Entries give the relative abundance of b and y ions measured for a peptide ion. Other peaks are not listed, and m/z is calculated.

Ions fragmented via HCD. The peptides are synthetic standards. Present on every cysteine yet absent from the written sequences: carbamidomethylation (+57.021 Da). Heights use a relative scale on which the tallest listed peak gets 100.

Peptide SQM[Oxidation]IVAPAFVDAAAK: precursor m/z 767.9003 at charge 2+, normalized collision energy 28
147.11 2 y1
216.10 46 b2
218.15 3 y2
289.19 3 y3
361.20 2 y7++
363.13 85 b3
445.24 3 y9++
475.25 9 y5
476.22 45 b4
574.32 5 y6
575.29 21 b5
646.32 10 b6
660.36 5 y13++
721.39 6 y7
743.38 10 b7
792.43 3 y8
814.41 4 b8
889.48 100 y9
960.51 89 y10
1059.58 76 y11
1172.67 24 y12
1319.70 10 y13

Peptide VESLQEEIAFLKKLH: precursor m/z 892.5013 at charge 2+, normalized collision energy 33
156.08 100 y1
229.12 36 b2
269.16 25 y2
316.15 40 b3
397.26 16 y3
525.35 20 y4
638.43 14 y5
778.45 13 y13++
785.50 14 y6
856.54 23 y7
969.62 9 y8
1098.67 12 y9
1227.71 24 y10
1355.77 8 y11

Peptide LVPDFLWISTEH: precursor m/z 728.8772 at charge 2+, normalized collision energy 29
213.16 20 b2
386.17 5 y3
473.20 19 y4
586.28 25 y5
622.80 100 y10++
772.36 50 y6
885.45 17 y7
1032.51 18 y8
1147.54 15 y9
1244.59 46 y10

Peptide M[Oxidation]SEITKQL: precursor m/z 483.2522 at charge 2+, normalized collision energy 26
132.10 39 y1
235.07 100 b2
260.16 44 y2
301.70 4 y5++
353.68 4 b6++
364.12 73 b3
388.26 40 y3
417.70 43 b7++
477.20 40 b4
489.30 92 y4
578.25 24 b5
602.39 76 y5
706.34 40 b6
731.43 64 y6
818.46 39 y7
834.40 44 b7

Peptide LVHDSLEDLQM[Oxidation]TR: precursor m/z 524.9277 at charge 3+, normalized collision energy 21
175.12 4 y1
213.16 2 b2
276.13 14 y4++
276.17 15 y2
332.68 20 y5++
333.18 9 b6++
350.22 2 b3
390.19 14 y6++
397.71 18 b7++
423.20 46 y3
454.71 5 y7++
455.22 48 b8++
465.25 2 b4
511.76 27 b9++
551.26 100 y4
575.79 9 b10++
649.31 8 b11++
664.34 13 y5
665.36 20 b6
680.81 5 y11++
699.83 1 b12++
779.37 23 y6
794.40 17 b7
908.41 3 y7
909.43 59 b8
1022.52 9 b9

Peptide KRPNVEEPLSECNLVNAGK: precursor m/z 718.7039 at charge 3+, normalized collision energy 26
147.11 6 y1
204.13 23 y2
275.17 16 y3
285.20 7 b2
362.71 10 b6++
389.21 44 y4
427.23 45 b7++
438.22 9 y8++
475.76 64 b8++
488.28 31 y5
496.30 1 b4
502.75 4 y9++
532.30 70 b9++
546.26 16 y10++
575.81 27 b10++
595.37 8 b5
601.37 15 y6
602.80 2 y11++
640.34 31 b11++
651.33 98 y12++
715.41 28 y7
715.85 4 y13++
720.35 16 b12++
724.41 24 b6
777.37 14 b13++
833.91 27 b14++
853.45 100 b7
875.44 52 y8
883.45 24 b15++
935.45 4 y17++
940.47 11 b16++
950.51 2 b8
975.99 15 b17++
1004.48 40 y9
1013.50 2 y18++
1063.59 22 b9
1091.52 90 y10
1150.62 6 b10
1204.60 12 y11
1279.66 7 b11
1301.65 23 y12
1430.69 3 y13

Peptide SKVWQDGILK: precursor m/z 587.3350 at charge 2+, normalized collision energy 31
147.11 19 y1
216.13 67 b2
260.20 17 y2
315.20 38 b3
373.28 2 y3
430.30 21 y4
501.28 6 b4
543.82 11 y9++
545.33 17 y5
629.34 2 b5
673.39 24 y6
744.37 5 b6
801.39 5 b7
859.47 100 y7
914.47 11 b8
958.54 88 y8
1027.56 5 b9

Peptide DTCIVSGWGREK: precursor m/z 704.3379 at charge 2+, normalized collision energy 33
147.11 38 y1
217.08 13 b2
377.11 54 b3
489.28 13 y4
490.20 21 b4
516.29 5 y9++
589.27 3 b5
596.30 17 y10++
646.82 9 y11++
675.36 8 y5
732.38 34 y6
819.41 100 y7
918.48 83 y8
1031.56 20 y9
1191.59 10 y10

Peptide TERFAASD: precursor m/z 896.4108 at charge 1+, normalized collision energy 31
231.10 34 b2
387.20 100 b3
534.27 28 b4
605.30 30 b5
666.32 89 y6
676.34 24 b6
763.37 93 b7
795.36 24 y7

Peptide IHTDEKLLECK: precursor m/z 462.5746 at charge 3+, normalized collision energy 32
147.11 18 y1
251.15 92 b2
275.14 3 y4++
307.14 100 y2
331.68 6 y5++
352.20 10 b3
362.68 15 b6++
395.73 11 y6++
419.23 17 b7++
436.19 42 y3
460.25 24 y7++
467.22 27 b4
517.76 7 y8++
549.27 94 y4
568.29 43 y9++
596.27 13 b5
620.31 2 b10++
636.82 27 y10++
662.35 62 y5
724.36 10 b6
790.45 8 y6
837.45 3 b7
919.49 5 y7
1034.52 5 y8
1135.57 3 y9

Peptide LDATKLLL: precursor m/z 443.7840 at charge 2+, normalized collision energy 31
132.10 48 y1
229.12 100 b2
245.19 12 y2
300.16 10 b3
486.36 18 y4
529.30 80 b5
587.41 20 y5
642.38 69 b6
658.45 30 y6
755.47 15 b7
773.48 32 y7

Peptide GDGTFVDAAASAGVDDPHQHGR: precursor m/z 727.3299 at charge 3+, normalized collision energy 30
173.06 7 b2
175.12 7 y1
230.08 3 b3
232.14 12 y2
317.66 1 y5++
331.12 15 b4
366.19 24 y6++
369.20 25 y3
478.19 7 b5
481.22 3 y8++
497.26 13 y4
530.75 3 y9++
559.26 26 y10++
577.26 3 b6
594.78 18 y11++
634.32 7 y5
638.29 32 y12++
673.81 40 y13++
692.29 3 b7
709.33 47 y14++
731.37 88 y6
744.85 37 y15++
802.36 100 y16++
846.40 16 y7
851.90 69 y17++
925.43 38 y18++
961.42 21 y8
975.96 3 y19++
1004.47 3 y20++
1060.49 6 y9
1117.51 28 y10
1188.55 13 y11
1275.58 16 y12
1346.62 9 y13